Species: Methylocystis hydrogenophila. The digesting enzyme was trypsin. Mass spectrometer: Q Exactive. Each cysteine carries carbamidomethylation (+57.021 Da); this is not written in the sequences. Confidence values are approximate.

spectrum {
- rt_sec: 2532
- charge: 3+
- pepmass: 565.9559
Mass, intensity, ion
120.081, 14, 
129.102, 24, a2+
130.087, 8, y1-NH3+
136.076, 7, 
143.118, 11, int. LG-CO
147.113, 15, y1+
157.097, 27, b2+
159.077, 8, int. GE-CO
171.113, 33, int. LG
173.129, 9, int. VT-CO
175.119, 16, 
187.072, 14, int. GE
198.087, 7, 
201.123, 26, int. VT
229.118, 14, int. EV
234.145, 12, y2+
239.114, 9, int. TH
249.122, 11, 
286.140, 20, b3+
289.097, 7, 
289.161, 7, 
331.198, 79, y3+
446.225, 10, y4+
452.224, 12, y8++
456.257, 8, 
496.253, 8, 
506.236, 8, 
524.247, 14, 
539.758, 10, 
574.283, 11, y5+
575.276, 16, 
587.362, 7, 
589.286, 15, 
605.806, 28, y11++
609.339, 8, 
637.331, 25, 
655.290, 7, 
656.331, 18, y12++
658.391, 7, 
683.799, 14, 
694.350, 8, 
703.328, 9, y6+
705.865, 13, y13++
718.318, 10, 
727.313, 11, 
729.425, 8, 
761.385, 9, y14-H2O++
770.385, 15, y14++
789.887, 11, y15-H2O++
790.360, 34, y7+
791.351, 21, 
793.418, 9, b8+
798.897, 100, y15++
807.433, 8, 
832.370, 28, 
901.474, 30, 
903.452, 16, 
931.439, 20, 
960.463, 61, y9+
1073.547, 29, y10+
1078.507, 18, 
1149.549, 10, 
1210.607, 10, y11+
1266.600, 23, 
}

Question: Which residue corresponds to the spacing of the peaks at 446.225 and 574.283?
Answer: The step is 128.058; glutamine (Q) has residue mass 128.059 and matches it.

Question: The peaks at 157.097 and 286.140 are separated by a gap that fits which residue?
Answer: The residue matching the gap of 129.043 is glutamate (E), residue mass 129.043.

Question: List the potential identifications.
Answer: {"VGEVTHLGISEQDPSK": "99%"}

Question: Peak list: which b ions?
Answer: b2, b3 and b8.

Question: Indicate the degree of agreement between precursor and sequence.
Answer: We calculate m/z 565.9565, so the error is -1.0 ppm.

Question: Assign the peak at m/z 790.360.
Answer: The identity of the m/z 790.360 peak is y7+: the last 7 residues (SEQDPSK), charge 1+.

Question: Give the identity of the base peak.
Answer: The signal at m/z 798.897 is annotated y15++: the last 15 residues (GEVTHLGISEQDPSK), charge 2+.